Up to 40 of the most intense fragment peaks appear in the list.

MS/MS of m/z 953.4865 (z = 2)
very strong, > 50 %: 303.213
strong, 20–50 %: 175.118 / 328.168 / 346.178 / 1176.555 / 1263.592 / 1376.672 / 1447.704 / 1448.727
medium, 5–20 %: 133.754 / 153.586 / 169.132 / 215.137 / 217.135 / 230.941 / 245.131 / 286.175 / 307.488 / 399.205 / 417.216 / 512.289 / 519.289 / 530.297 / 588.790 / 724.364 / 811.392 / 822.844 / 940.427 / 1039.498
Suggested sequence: IMTIAISHVEYETDKR, 99%
Calculated mass: 1904.9666 Da | Error: -4.3 ppm | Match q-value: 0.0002 | Species: Nitrospira moscoviensis | Neutral mass: 1904.958 Da | Order not shown by the fragments: I1-M2, Y11-E12, T13-D14
Peaks accounted for: {"y1": 175.118, "TI internal": 215.137, "a2": 217.135, "b2": 245.131, "TIA internal": 286.175, "y2": 303.213, "b3-H2O": 328.168, "b3": 346.178, "MTIA internal": 417.216, "b5-H2O": 512.289, "y4": 519.289, "b5": 530.297, "y9^2": 588.790, "y12^2": 724.364, "y6": 811.392, "y7": 940.427, "y8": 1039.498, "y9": 1176.555, "y10": 1263.592, "y11": 1376.672, "y12": 1447.704}

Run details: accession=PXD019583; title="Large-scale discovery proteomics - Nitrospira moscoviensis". Organism: Nitrospira moscoviensis. Experimental condition: run type: fraction series; strain: M-1; genome: NZ_CP011801.1; material: cells; medium: NOB mineral salts medium with nitrite; setting: membrane bioreactor, steady state; extract: soluble protein fraction, high pH reversed-phase fractionated; fraction: high pH fraction 5. Protease used: trypsin. Instrument for these spectra: Q Exactive.